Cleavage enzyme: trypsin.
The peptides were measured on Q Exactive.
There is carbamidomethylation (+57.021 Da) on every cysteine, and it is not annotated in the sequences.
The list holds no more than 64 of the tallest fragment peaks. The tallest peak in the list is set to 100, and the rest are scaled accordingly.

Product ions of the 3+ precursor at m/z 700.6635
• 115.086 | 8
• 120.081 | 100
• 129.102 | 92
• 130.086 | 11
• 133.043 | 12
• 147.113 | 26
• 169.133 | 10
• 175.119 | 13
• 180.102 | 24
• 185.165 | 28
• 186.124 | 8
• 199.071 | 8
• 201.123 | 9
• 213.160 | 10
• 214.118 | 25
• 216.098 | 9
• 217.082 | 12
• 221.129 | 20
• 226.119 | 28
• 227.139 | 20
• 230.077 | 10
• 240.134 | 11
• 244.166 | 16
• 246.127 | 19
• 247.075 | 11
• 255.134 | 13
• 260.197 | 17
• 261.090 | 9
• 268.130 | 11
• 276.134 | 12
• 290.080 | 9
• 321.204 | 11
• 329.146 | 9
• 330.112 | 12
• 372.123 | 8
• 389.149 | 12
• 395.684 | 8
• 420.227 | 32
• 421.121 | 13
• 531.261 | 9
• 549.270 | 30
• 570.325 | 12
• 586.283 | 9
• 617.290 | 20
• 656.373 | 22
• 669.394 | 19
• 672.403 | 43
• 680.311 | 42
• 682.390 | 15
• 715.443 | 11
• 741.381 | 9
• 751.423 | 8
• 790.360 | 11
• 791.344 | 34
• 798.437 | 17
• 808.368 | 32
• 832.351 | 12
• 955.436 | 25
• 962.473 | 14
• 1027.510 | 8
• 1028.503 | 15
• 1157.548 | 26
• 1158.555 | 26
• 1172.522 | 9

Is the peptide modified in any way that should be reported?
No, none to report.

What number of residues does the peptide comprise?
17 amino acid residues.

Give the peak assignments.
y1 +K 147.113, y2 +L 260.197, y3 +C 420.227, y4 +E 549.270, y5 +M 680.311, y6 +Q 808.368, y7 +F 955.436, b2 +VL 213.160, b5 +KDN 570.325, b6 +V 669.394, b7 +E 798.437, y1-H2O 129.102, y1-NH3 130.086, y4-H2O 531.261, y6-H2O 790.360, y6-NH3 791.344, y6-H2O^2+ 395.684, a2 185.165, int(DNV) 329.146, int(QME) 389.149, int(MEC) 421.121, imm. F 120.081, imm. C(cam) 133.043

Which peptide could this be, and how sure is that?
* VLKDNVEMDTFQMECLK	0.99

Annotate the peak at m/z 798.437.
m/z 798.437 represents b7, namely the first 7 residues (VLKDNVE), charge 1+.

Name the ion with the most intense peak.
m/z 120.081 is due to imm. F, that is, the immonium ion of phenylalanine.

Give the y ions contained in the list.
y1, y2, y3, y4, y5, y6 and y7.

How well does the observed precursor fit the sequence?
The computed m/z is 700.6652; the error is therefore -2.4 ppm.